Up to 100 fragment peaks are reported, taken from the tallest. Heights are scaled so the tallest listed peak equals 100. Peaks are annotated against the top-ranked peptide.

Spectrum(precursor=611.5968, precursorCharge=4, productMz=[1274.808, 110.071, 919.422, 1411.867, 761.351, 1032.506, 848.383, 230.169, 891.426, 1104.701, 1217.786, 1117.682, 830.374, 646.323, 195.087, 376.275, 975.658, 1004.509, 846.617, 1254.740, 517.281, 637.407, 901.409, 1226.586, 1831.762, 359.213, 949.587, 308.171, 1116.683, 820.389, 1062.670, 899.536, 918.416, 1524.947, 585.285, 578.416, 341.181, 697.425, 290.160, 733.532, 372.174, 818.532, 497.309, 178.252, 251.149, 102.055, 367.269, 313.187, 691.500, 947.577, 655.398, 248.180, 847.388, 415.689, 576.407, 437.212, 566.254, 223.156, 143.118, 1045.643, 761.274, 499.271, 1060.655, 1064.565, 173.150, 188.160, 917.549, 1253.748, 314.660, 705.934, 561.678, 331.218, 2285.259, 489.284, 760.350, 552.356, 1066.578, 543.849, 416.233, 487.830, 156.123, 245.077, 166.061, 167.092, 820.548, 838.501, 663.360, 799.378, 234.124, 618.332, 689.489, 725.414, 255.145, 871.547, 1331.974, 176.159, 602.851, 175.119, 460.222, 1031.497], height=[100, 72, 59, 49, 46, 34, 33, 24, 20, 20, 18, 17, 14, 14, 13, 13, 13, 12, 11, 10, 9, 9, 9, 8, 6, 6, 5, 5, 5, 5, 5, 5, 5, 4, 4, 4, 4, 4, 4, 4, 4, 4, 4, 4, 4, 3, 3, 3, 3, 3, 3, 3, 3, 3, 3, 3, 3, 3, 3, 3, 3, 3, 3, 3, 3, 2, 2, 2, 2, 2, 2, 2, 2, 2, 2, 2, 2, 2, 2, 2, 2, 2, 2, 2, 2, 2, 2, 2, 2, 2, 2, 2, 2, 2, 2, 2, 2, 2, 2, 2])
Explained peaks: y1 (376.28), y2 (733.53), y2++ (367.27), y3 (846.62), y4 (975.66), y5 (1104.70), y6 (1217.79), y7 (1274.81), y8 (1411.87), y9 (1524.95), y11+++ (561.68), b1 (359.21), b2 (416.23), b3 (517.28), b4 (646.32), b5 (761.35), b6 (848.38), b7 (919.42), b8 (1032.51), b9++ (585.29), b10 (1226.59), b13++ (799.38), y5-H2O++ (543.85), y8-H2O++ (697.43), b3-H2O (499.27), b6-H2O (830.37), b7-H2O (901.41), a1 (331.22), a3 (489.28), a4 (618.33), a6 (820.39), a7 (891.43), a8 (1004.51), int HG-CO (167.09), int HG (195.09), int LH-CO (223.16), int ED (245.08), int LH (251.15), int LHG (308.17), int IEE (372.17), int HGIE (437.21), immonium E (102.06), immonium H (110.07), cleaved tag (230.17)
Suggested sequence: (+229.16)-EGTEDSALHGIEELK(+229.16)K(+229.16)
Match confidence: high, 99%
Modifications: a TMT 6/10/11-plex tag on the N-terminus, a TMT 6/10/11-plex tag on K15 and a TMT 6/10/11-plex tag on K16
Elemental formula: C98[13C]12H182N23[15N]3O35
Theoretical neutral mass: 2442.3575 Da
Error: +0.3 ppm
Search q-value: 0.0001
Taxon: Homo sapiens
Order not shown by the fragments: none

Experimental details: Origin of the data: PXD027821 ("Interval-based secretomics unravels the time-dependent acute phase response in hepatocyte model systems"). Derived from Homo sapiens. Recorded for this sample: material: secretome (cell culture supernatant). Digestion: trypsin. Data were collected on Q Exactive.